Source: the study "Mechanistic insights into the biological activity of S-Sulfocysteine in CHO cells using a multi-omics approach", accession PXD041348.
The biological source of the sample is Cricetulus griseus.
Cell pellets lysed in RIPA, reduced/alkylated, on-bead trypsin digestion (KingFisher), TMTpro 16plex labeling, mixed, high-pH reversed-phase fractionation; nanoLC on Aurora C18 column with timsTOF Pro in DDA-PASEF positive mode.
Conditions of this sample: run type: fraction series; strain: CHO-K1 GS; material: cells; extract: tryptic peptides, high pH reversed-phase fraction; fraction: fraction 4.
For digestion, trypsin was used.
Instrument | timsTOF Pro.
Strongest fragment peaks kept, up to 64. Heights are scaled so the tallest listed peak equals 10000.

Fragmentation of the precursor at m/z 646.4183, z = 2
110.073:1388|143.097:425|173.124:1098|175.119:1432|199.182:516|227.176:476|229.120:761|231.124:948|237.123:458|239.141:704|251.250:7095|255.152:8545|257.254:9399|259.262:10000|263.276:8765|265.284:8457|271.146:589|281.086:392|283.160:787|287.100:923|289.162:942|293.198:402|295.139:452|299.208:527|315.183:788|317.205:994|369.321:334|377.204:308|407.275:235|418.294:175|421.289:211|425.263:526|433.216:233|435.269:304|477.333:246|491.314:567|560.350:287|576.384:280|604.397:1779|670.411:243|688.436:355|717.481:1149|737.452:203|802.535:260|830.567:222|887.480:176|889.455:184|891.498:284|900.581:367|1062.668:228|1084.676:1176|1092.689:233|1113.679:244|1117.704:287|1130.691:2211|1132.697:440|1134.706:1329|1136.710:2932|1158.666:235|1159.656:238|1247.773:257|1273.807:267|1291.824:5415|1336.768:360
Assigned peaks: y1 at 175.12; b2 at 491.31; b3 at 604.40; y6 at 688.44; b4 at 717.48; b5 at 830.57; y8 at 900.58; b8 at 1117.70; p at 1291.82
Peptide call: (tmtpro)-SVILISTVR
Chance of being right: 90%
Mods: a TMTpro tag on the N-terminus; Chemical formula: C52[13C]7H107N13[15N]2O16; Theoretical neutral mass: 1290.8196 Da; Matched intensity: 13%; Neutral mass: 1290.822 Da; Order not fixed by the main ion series: S6-V8